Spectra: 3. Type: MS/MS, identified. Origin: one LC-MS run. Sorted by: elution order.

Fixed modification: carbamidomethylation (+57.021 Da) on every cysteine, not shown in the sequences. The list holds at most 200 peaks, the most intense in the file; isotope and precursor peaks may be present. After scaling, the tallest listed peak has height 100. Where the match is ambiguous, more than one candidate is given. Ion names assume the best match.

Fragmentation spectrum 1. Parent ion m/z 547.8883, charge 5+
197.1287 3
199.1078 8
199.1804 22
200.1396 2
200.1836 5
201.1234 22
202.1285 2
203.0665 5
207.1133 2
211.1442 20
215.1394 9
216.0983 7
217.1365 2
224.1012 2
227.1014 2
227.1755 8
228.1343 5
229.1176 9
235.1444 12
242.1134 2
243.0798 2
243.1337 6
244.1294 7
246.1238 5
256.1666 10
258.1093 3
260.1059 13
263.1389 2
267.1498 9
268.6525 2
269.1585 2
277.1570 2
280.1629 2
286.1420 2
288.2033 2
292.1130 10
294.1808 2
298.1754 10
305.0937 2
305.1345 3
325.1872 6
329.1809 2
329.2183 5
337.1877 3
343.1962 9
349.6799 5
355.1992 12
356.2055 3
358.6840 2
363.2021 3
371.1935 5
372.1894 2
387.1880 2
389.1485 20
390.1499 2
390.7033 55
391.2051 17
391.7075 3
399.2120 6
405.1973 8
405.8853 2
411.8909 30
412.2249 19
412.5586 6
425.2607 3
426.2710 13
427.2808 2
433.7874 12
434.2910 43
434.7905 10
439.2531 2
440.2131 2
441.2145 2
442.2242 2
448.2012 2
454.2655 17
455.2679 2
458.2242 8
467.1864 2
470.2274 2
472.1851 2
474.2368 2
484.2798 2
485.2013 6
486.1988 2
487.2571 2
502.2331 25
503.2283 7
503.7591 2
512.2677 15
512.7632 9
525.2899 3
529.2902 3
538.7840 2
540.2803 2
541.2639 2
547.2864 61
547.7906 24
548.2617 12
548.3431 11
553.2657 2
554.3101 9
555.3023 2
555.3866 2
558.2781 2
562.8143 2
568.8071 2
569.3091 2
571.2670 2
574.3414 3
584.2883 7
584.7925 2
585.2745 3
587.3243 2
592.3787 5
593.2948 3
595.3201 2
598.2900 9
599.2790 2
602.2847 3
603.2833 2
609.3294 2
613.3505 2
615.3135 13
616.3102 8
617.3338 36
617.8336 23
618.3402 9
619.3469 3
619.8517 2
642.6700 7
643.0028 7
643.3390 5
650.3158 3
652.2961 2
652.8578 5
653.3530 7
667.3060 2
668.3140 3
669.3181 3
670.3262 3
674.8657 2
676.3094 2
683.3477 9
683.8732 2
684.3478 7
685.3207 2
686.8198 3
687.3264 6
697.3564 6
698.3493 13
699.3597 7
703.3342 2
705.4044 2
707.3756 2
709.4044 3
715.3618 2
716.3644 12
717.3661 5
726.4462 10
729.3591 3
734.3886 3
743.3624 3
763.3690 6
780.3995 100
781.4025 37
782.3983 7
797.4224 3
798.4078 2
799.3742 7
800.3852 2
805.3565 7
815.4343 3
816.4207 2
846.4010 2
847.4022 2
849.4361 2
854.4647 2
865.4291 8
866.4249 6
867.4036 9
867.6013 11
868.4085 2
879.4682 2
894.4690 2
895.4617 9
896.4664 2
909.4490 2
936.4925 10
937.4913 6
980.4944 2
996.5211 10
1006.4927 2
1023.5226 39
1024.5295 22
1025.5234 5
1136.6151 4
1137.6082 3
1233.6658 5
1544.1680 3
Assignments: 288.2033 y2, 425.2607 y3, 554.3101 y4, 683.3477 y5, 780.3995 y6, 390.7033 y6++, 879.4682 y7, 936.4925 y8, 1023.5226 y9, 512.2677 y9++, 1136.6151 y10, 568.8071 y10++, 1233.6658 y11, 617.3338 y11++, 411.8909 y11+++, 652.8578 y12++, 707.3756 y20+++, 260.1059 b2, 389.1485 b3, 502.2331 b4, 615.3135 b5, 716.3644 b6, 815.4343 b7, 268.6525 y4-H2O++, 763.3690 y6-NH3, 1006.4927 y9-NH3, 503.7591 y9-NH3++, 243.0798 b2-NH3, 485.2013 b4-NH3, 598.2900 b5-NH3, 698.3493 b6-H2O, 797.4224 b7-H2O, 798.4078 b7-NH3, 474.2368 a4, 587.3243 a5, 197.1287 int(VP), 199.1078 int(PE-CO), 199.1804 int(LI-CO), 200.1396 int(NL-CO), 201.1234 int(TV), 211.1442 int(PI), 215.1394 int(IT), 216.0983 int(TN), 227.1014 int(PE), 227.1755 int(LI), 228.1343 int(NL), 229.1176 int(VE), 243.1337 int(EL), 244.1294 int(SGV), 258.1093 int(QE), 286.1420 int(VEG), 298.1754 int(PIS), 329.1809 int(TNL), 355.1992 int(PISG), 371.1935 int(QEL), 387.1880 int(TVEG), 454.2655 int(PISGV), 484.2798 int(QELI), 200.1836 int(LI-CO) M+1, 202.1285 int(TV) M+1, 356.2055 int(PISG) M+1, 390.1499 b3 M+1, 391.2051 y6++ M+1, 391.7075 y6++ M+2, 412.2249 y11+++ M+1, 412.5586 y11+++ M+2, 455.2679 int(PISGV) M+1, 569.3091 y10++ M+1, 617.8336 y11++ M+1, 618.3402 y11++ M+2, 684.3478 y5 M+1, 717.3661 b6 M+1, 781.4025 y6 M+1, 937.4913 y8 M+1, 1024.5295 y9 M+1
Best match: MQELITVEGTTNLAPISGVPEEHIR as its M+1 isotope
Est. probability: 98%
Molecular formula: C118H196N32O40S
Calculated monoisotopic mass: 2733.4007 Da
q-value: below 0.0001
Species: Psylliodes chrysocephalus

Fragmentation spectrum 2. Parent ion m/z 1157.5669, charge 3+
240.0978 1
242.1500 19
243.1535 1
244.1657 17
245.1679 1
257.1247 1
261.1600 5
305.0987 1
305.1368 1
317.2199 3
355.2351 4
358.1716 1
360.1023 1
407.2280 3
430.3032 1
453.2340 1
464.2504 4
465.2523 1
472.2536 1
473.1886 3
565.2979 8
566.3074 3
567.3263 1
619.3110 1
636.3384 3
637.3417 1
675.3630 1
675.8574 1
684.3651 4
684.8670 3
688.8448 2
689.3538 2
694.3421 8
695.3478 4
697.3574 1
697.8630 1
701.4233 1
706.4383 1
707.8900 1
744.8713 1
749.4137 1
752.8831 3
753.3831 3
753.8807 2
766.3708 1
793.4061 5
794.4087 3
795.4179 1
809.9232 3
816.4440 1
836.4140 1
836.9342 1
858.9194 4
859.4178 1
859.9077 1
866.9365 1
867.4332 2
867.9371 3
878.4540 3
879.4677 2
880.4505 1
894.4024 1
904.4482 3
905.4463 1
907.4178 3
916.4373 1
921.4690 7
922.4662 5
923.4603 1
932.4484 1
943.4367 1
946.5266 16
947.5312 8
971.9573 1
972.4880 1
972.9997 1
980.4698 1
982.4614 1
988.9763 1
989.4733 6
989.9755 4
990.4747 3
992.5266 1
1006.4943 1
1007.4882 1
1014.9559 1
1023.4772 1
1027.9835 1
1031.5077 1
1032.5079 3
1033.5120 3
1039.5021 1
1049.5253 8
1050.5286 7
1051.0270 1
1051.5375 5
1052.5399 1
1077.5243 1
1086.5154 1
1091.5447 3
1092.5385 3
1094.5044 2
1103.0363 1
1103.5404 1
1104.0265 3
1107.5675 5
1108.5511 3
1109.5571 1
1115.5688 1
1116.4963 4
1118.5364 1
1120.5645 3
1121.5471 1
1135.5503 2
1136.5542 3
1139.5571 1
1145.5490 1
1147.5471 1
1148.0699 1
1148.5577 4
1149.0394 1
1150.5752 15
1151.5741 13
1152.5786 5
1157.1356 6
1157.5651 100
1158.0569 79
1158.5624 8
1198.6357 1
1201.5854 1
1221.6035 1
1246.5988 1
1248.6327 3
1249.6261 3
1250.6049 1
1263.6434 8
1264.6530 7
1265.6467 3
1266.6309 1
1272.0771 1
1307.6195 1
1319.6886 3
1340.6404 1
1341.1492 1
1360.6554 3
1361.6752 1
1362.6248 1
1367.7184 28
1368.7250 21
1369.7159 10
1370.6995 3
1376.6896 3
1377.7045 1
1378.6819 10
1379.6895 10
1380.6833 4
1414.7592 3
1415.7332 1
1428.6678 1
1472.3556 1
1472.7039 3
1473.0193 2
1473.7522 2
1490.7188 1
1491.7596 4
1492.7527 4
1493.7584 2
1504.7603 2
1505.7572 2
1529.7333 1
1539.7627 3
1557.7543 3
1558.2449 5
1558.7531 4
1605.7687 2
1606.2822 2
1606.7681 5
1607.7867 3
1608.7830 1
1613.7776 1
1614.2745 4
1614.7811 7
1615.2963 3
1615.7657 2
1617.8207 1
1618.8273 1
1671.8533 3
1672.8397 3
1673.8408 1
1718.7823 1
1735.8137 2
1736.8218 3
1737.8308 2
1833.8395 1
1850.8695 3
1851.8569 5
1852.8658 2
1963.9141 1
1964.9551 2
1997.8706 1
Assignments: 244.1657 y2, 407.2280 y3, 464.2504 y4, 565.2979 y5, 694.3421 y6, 793.4061 y7, 921.4690 y8, 1049.5253 y9, 1150.5752 y10, 1263.6434 y11, 1378.6819 y12, 1491.7596 y13, 1735.8137 y15, 1850.8695 y16, 1428.6678 y24++, 1613.7776 y28++, 242.1500 b2, 355.2351 b3, 992.5266 b9, 1120.5645 b10, 1248.6327 b11, 1376.6896 b12, 688.8448 b12++, 1504.7603 b13, 752.8831 b13++, 1617.8207 b14, 866.9365 b15++, 988.9763 b17++, 1103.0363 b19++, 904.4482 y8-NH3, 1031.5077 y9-H2O, 1032.5079 y9-NH3, 1360.6554 y12-H2O, 1361.6752 y12-NH3, 1473.7522 y13-H2O, 859.9077 y15-NH3++, 1833.8395 y16-NH3, 1362.6248 y23-NH3++, 980.4698 b17-NH3++, 1094.5044 b19-NH3++, 1201.5854 b21-NH3++, 257.1247 int(QQ), 358.1716 int(TQQ), 360.1023 int(DED), 473.1886 int(LDED), 243.1535 b2 M+1, 245.1679 y2 M+1, 465.2523 y4 M+1, 695.3478 y6 M+1, 753.3831 b13++ M+1, 753.8807 b13++ M+2, 794.4087 y7 M+1, 795.4179 y7 M+2, 867.4332 b15++ M+1, 867.9371 b15++ M+2, 905.4463 y8-NH3 M+1, 922.4662 y8 M+1, 989.4733 b17++ M+1, 989.9755 b17++ M+2, 990.4747 b17++ M+3, 1033.5120 y9-NH3 M+1, 1050.5286 y9 M+1, 1051.5375 y9 M+2, 1052.5399 y9 M+3, 1103.5404 b19++ M+1, 1151.5741 y10 M+1, 1152.5786 y10 M+2, 1249.6261 b11 M+1, 1264.6530 y11 M+1, 1265.6467 y11 M+2, 1377.7045 b12 M+1, 1379.6895 y12 M+1, 1380.6833 y12 M+2, 1492.7527 y13 M+1, 1493.7584 y13 M+2, 1505.7572 b13 M+1, 1614.2745 y28++ M+1, 1614.7811 y28++ M+2, 1615.2963 y28++ M+3, 1618.8273 b14 M+1, 1736.8218 y15 M+1, 1737.8308 y15 M+2
Best match: LQLGSLDQHQQQQLDEDLDLTQQVETGYPK as its M+3 isotope
Est. probability: 98%
Molecular formula: C148H235N41O55
Calculated monoisotopic mass: 3466.6852 Da
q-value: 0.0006
Species: Psylliodes chrysocephalus

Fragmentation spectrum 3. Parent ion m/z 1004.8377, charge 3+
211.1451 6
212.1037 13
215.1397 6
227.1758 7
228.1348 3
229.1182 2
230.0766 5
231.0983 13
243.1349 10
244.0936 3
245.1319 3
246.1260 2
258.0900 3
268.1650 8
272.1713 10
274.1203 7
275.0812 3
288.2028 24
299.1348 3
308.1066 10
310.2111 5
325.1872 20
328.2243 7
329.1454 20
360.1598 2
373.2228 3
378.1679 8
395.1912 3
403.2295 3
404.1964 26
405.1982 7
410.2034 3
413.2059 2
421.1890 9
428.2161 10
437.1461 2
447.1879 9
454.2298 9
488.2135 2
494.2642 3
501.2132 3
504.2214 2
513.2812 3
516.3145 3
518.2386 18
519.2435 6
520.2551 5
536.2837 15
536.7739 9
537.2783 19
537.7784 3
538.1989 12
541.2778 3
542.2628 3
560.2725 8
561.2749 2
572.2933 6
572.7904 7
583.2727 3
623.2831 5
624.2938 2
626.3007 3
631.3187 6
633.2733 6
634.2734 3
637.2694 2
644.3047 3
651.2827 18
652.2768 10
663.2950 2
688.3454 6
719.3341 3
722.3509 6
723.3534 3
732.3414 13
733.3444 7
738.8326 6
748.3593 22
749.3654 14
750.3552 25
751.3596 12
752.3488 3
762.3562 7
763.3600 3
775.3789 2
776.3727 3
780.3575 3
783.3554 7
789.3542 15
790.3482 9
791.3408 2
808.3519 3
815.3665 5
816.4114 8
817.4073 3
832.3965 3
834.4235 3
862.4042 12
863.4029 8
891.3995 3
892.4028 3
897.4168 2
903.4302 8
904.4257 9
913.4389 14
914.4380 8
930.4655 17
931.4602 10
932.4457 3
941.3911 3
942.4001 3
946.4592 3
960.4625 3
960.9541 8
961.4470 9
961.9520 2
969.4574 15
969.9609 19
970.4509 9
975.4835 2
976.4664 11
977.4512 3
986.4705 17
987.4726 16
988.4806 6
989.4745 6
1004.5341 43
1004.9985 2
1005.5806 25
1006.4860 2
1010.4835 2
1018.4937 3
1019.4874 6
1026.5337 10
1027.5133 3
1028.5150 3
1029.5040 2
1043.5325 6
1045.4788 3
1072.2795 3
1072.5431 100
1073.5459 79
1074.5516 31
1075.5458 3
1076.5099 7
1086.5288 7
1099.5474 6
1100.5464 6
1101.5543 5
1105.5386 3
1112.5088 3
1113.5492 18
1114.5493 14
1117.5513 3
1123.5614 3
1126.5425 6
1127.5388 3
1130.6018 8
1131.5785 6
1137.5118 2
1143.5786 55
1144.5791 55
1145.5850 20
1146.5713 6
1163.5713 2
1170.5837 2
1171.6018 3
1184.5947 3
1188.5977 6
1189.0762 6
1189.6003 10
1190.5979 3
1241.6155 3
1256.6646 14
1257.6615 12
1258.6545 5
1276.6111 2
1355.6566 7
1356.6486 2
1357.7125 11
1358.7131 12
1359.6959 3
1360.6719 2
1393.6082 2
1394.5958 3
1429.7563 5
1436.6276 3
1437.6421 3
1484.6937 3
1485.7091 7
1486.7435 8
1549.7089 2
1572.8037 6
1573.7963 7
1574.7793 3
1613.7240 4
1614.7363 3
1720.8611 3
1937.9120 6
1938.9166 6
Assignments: 272.1713 y2, 373.2228 y3, 536.2837 y4, 748.3593 y6, 862.4042 y7, 975.4835 y8, 1072.5431 y9, 536.7739 y9++, 1143.5786 y10, 572.2933 y10++, 1256.6646 y11, 1357.7125 y12, 1572.8037 y15, 231.0983 b2, 378.1679 b3, 538.1989 b4, 651.2827 b5, 750.3552 b6, 946.4592 b8, 1126.5425 y10-NH3, 1171.6018 y22-NH3++, 360.1598 b3-H2O, 633.2733 b5-H2O, 732.3414 b6-H2O, 1086.5288 b10-H2O, 623.2831 a5, 722.3509 a6, 268.1650 int(PVA), 310.2111 int(IVP), 325.1872 int(PLN), 421.1890 int(FCI), 437.1461 int(EFC), 541.2778 int(PVASW), 688.3454 int(PVASWF), 537.2783 y9++ M+1, 537.7784 y9++ M+2, 572.7904 y10++ M+1, 634.2734 b5-H2O M+1, 723.3534 a6 M+1, 733.3444 b6-H2O M+1, 749.3654 y6 M+1, 751.3596 b6 M+1, 863.4029 y7 M+1, 1073.5459 y9 M+1, 1074.5516 y9 M+2, 1075.5458 y9 M+3, 1127.5388 y10-NH3 M+1, 1144.5791 y10 M+1, 1145.5850 y10 M+2, 1257.6615 y11 M+1, 1258.6545 y11 M+2, 1358.7131 y12 M+1, 1573.7963 y15 M+1
Best match: TEFCIVPVASWFSGATIAPLNPDYTPR as its M+3 isotope
Est. probability: 99%
Molecular formula: C139H205N33O40S
Calculated monoisotopic mass: 3008.4742 Da
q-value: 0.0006
Species: Psylliodes chrysocephalus

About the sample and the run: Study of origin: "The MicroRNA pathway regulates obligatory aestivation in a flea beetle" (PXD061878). The biological source of the sample is Psylliodes chrysocephalus. The sample: material: whole body, adult females (pool of 4). For digestion, trypsin was used. Instrument: Q Exactive, HCD.